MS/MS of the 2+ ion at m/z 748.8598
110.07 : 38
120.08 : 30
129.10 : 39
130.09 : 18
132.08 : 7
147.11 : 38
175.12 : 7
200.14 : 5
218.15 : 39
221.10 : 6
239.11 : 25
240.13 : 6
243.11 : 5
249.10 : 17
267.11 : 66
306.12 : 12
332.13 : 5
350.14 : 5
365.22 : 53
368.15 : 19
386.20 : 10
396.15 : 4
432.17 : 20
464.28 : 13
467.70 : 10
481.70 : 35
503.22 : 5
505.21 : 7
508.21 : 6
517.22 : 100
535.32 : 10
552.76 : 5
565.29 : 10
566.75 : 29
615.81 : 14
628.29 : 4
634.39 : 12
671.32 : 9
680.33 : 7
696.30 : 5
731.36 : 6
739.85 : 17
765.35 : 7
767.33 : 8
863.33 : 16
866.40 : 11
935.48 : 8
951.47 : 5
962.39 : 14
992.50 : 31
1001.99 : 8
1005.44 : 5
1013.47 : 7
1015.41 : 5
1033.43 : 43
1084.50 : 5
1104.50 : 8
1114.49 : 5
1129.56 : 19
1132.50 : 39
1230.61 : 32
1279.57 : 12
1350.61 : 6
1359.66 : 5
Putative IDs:
  HETHGGEDVAVFAK - 0.99
Modified residues: none; Chemical formula: C65H97N19O22; Explained intensity: 85%; Backbone bonds with an ion: 11 of 13; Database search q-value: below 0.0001; Precursor neutral mass: 1495.705 Da
Peak labels: y1 147.11; y2 218.15; y3 365.22; y4 464.28; y5 535.32; y6 634.39; y9 935.48; y10 992.50; y11 1129.56; y11++ 565.29; y12 1230.61; y12++ 615.81; y13 1359.66; y13++ 680.33; b2 267.11; b3 368.15; b4 505.21; b8 863.33; b8++ 432.17; b9 962.39; b9++ 481.70; b10 1033.43; b10++ 517.22; b11 1132.50; b11++ 566.75; b12 1279.57; b13 1350.61; y1-H2O 129.10; y1-NH3 130.09; y2-H2O 200.14; y13-H2O++ 671.32; b2-H2O 249.10; b3-H2O 350.14; b10-H2O 1015.41; b10-H2O++ 508.21; b11-H2O 1114.49; a2 239.11; a10 1005.44; parent-H2O++ 739.85; Imm-H 110.07; Imm-F 120.08

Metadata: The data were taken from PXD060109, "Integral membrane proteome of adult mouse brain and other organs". The sample was obtained from Mus musculus. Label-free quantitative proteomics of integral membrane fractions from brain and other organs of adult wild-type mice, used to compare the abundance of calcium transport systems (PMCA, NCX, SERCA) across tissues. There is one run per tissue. The peptides result from digestion with trypsin.